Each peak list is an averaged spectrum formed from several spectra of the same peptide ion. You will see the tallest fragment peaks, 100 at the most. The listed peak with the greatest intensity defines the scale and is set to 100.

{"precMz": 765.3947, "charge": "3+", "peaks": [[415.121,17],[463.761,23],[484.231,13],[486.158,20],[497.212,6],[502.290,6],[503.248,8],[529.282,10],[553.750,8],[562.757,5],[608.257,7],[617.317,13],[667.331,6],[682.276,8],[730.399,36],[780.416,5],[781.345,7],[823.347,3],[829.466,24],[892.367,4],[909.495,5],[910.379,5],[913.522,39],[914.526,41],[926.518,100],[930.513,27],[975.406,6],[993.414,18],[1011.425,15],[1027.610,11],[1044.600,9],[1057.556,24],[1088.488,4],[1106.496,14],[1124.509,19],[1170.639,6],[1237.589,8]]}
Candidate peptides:
- TGYSAQGTGSTLIMPVLDNQLK, probability 99%
PTMs: none
Calculated monoisotopic mass: 2293.1624 Da
Share of listed intensity explained: 60%
Backbone bonds with an ion: 11 of 21
Residues whose order the peaks leave open: T1-Q6, G7-G9, N19-K22
Ions assigned: y8²⁺ (463.761) | y4 (502.290) | y9²⁺ (529.282) | b6 (608.257) | y5 (617.317) | internal PVLDNQ (667.331) | y6 (730.399) | b9 (823.347) | y7 (829.466) | b10-H2O (892.367) | y8-NH3 (909.495) | b10 (910.379) | y8 (926.518) | b11-H2O (993.414) | b11 (1011.425) | y9 (1057.556) | b12-H2O (1106.496) | b12 (1124.509) | y10 (1170.639) | b13 (1237.589)

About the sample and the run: The sample material stems from Zea mays. MS/MS fragmentation: CID.